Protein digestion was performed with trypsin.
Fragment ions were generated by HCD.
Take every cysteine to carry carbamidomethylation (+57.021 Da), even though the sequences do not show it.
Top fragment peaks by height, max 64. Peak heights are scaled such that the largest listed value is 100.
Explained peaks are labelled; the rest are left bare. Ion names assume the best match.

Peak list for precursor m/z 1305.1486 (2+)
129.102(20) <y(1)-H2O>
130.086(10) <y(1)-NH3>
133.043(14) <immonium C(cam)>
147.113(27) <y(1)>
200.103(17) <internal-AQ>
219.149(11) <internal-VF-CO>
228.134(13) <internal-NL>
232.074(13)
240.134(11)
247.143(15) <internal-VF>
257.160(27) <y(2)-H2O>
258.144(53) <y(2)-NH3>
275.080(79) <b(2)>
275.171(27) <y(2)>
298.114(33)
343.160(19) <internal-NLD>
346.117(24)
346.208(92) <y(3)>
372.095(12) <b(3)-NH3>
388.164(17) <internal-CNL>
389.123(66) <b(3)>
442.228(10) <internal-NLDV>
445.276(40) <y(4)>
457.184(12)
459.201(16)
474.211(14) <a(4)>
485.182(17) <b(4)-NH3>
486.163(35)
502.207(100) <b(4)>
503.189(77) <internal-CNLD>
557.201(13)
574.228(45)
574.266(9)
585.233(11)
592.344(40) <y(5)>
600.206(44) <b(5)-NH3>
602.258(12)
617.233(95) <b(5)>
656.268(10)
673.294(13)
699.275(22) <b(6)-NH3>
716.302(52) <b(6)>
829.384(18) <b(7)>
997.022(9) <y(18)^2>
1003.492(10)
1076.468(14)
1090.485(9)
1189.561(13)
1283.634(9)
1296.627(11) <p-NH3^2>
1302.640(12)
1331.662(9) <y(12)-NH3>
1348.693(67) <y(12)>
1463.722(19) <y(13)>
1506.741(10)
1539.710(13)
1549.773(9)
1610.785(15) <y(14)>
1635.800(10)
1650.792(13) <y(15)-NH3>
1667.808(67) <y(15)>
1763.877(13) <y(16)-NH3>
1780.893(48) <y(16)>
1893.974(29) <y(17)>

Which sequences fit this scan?
(+43.01)-ACNLDVILGFDGSRDQNVFVAQK
Reliability: 0.99

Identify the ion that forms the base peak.
The annotation at m/z 502.207 is b(4), which stands for the first 4 residues (ACNL), charge 1+.